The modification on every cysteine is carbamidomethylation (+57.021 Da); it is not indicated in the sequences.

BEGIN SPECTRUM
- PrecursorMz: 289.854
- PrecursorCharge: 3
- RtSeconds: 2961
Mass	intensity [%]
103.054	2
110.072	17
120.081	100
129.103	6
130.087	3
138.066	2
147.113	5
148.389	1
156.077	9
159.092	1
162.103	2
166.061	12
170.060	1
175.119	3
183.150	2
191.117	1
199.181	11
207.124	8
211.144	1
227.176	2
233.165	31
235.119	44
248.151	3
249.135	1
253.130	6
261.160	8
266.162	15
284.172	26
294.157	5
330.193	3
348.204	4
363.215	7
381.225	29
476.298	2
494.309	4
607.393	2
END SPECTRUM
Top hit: LFLLPHK
Posterior probability: 0.99
Mods: none
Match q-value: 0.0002
Source protein: FACT complex subunit SSRP1 (Ssrp1, G3HRJ1)
Residues: 242-248
Organism: Cricetulus griseus
Stretches of unproven order: L1-F2
Fragment annotation:
- Imm-F, 120.081
- PH internal, 235.119
- a2, 233.165
- y3, 381.225
- y2, 284.172
- Imm-H, 110.072
- y2-H2O, 266.162
- LL-CO internal, 199.181
- PH-CO internal, 207.124
- b2, 261.160
- y3-H2O, 363.215
- y1-H2O, 129.103
- y1, 147.113
- y4, 494.309
- LPH internal, 348.204
- y1-NH3, 130.087
- LP-CO internal, 183.150
- y4-H2O, 476.298
- y5, 607.393
- LL internal, 227.176
- LP internal, 211.144
- y3++, 191.117

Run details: Biological source: Cricetulus griseus. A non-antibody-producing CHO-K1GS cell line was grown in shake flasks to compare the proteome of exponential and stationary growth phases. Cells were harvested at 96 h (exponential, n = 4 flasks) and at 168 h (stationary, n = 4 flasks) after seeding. Experimental condition: strain: CHO-K1GS (non-antibody producing); material: cell pellet; medium: CD FortiCHO with 4 mM L-glutamine; treatment: cycloheximide before harvest; dose: 100 µg/ml for 5 min; time: 96 h (exponential phase). The proteins underwent trypsin digestion. Spectra from Orbitrap Eclipse, fragmentation method HCD.